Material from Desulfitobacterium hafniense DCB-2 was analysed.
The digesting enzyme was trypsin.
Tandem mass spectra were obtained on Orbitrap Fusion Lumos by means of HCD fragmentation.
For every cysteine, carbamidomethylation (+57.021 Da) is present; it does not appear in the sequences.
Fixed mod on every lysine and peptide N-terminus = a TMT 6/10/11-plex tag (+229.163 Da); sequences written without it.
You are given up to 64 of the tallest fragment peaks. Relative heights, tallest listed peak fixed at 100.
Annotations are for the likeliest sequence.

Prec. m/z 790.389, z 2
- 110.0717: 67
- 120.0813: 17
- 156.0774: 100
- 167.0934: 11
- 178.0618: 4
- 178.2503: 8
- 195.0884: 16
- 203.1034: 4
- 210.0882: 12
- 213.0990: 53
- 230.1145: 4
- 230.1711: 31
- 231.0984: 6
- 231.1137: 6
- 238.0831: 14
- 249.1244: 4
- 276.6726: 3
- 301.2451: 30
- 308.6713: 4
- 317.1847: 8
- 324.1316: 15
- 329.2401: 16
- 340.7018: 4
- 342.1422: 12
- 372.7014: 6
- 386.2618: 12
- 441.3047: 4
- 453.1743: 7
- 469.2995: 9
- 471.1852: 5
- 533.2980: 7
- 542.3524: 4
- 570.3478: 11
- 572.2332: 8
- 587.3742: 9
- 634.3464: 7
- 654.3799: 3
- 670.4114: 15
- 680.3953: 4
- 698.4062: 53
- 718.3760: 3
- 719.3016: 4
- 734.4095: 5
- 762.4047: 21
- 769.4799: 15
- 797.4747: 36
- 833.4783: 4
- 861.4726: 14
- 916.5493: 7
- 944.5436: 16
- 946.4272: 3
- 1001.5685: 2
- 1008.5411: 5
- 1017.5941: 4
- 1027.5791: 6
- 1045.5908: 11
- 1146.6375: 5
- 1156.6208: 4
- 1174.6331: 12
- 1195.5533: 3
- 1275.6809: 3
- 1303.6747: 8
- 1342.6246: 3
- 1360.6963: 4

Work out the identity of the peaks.
110.0717 -> Imm-H, 120.0813 -> Imm-F, 156.0774 -> y1, 195.0884 -> y2-H2O, 203.1034 -> int. TE-CO, 213.0990 -> y2, 230.1145 -> int. TQ, 230.1711 -> cleaved tag, 231.0984 -> int. TE, 231.1137 -> int. FT-H2O, 249.1244 -> int. FT, 301.2451 -> a1, 324.1316 -> y3-H2O, 329.2401 -> b1, 342.1422 -> y3, 386.2618 -> b2, 453.1743 -> y4-H2O, 469.2995 -> b3-CH4SO, 471.1852 -> y4, 533.2980 -> b3, 570.3478 -> b4-CH4SO, 572.2332 -> y5, 634.3464 -> b4, 698.4062 -> b5-CH4SO, 719.3016 -> y6, 734.4095 -> a5, 762.4047 -> b5, 797.4747 -> b6-CH4SO, 833.4783 -> a6, 861.4726 -> b6, 944.5436 -> b7-CH4SO, 946.4272 -> y8, 1008.5411 -> b7, 1045.5908 -> b8-CH4SO, 1174.6331 -> b9-CH4SO, 1303.6747 -> b10-CH4SO, 1360.6963 -> b11-CH4SO

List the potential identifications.
VGM[Oxidation]TQVFTEEGH
Estimated confidence: firm

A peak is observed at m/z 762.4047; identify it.
mz=762.4047; ion=b5; description=the first 5 residues (VGMTQ), charge 1+

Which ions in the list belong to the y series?
y1, y2, y3, y4, y5, y6 and y8.

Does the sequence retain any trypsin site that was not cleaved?
No, none.